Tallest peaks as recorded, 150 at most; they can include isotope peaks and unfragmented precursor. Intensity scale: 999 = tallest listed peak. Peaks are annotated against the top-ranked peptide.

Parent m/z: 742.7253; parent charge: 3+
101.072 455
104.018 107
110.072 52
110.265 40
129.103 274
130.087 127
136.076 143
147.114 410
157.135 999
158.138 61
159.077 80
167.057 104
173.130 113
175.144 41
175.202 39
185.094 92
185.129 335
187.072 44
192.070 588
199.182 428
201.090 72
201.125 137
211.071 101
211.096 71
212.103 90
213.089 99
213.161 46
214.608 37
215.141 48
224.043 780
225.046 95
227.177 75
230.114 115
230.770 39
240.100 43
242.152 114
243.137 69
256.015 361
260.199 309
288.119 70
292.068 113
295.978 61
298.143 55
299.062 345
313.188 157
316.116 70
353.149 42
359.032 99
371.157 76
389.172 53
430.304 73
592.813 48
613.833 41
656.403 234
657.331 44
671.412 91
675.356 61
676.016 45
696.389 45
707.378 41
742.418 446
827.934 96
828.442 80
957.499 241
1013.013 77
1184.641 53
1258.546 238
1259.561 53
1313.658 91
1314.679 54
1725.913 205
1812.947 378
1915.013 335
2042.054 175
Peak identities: 147.114 -> y1 +K, 260.199 -> y2 +I, 430.304 -> y4 +AV, 656.403 -> y6 +PE, 1184.641 -> y11, 592.813 -> y11 2+, 1313.658 -> y12 +Q(+0.98), 657.331 -> y12 2+, 827.934 -> y15 2+ +ELV, 1725.913 -> y16 +A, 1812.947 -> y17 +S, 957.499 -> y18 2+ +T, 2042.054 -> y19 +Q, 185.129 -> b2 +AL, 313.188 -> b3 +Q, 129.103 -> y1-H2O, 130.087 -> y1-NH3, 1013.013 -> y19-NH3 2+, 157.135 -> a2, 288.119 -> SAE internal, 298.143 -> PEA internal, 101.072 -> imm(Q), 158.138 -> a2 isotope, 828.442 -> y15 2+ isotope
Best hit: ALQTSAELVQ(+0.98)AGERDPEAVIK
Probability: 0.98
Chemical formula: C95H160N26O35
Theoretical neutral mass: 2225.1539 Da
Precursor error: +0.1 ppm
Explained intensity: 43%
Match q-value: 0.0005
From protein: Pantothenate synthetase (panC, P52998)
Protein positions: 205-225
Order taken from the database: A1-L2, E7-V9, A11-D15, P16-E17, A18-V19

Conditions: The sample was taken from Bacillus subtilis subsp. subtilis str. 168. Conditions of this sample: strain: 168. Protease for the digest: trypsin. Recorded on Q Exactive.